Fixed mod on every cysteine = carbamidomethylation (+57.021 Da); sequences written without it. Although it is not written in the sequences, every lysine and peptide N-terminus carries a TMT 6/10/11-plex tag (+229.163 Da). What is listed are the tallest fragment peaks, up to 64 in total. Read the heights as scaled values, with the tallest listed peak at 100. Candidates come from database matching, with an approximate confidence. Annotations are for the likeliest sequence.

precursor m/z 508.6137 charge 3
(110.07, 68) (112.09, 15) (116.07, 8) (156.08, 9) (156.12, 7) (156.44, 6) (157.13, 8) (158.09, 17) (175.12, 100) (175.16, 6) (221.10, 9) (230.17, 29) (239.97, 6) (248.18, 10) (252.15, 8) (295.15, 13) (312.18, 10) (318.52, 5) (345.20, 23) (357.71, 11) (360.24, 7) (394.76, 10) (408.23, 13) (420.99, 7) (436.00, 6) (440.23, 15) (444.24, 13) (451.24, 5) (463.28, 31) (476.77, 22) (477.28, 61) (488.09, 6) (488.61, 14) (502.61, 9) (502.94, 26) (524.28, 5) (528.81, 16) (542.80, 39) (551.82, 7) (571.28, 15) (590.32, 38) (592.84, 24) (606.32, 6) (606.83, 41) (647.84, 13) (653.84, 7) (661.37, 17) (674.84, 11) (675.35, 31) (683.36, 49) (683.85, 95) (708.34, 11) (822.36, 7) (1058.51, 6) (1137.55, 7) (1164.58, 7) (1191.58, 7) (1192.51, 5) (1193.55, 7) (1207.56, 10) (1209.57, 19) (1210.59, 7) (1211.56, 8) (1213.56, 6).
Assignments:
175.12 y1
110.07 H immonium
477.28 b4 2+
606.83 b6 2+
542.80 b5 2+
590.32 y7 2+
230.17 intact tag
502.94 p-NH3 3+
345.20 b1
158.09 y1-NH3
571.28 y4
112.09 R-NH3 immonium
440.23 y3
295.15 y2-NH3
708.34 y5
312.18 y2
502.61 p-H2O 3+
Best match: DKNHMQHR [0.99]
Chemical formula: C58[13C]8H108N20[15N]2O17S
Calculated monoisotopic mass: 1522.8193 Da
Mass error: +0.0 ppm
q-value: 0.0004

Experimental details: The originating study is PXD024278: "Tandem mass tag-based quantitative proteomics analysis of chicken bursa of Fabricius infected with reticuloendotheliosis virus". The sample is from Gallus gallus. Experimental condition: strain: specific-pathogen-free chicken; material: bursa of Fabricius; fraction: 5. The protein sample was treated with trypsin for digestion. Measured on Q Exactive Plus (HCD).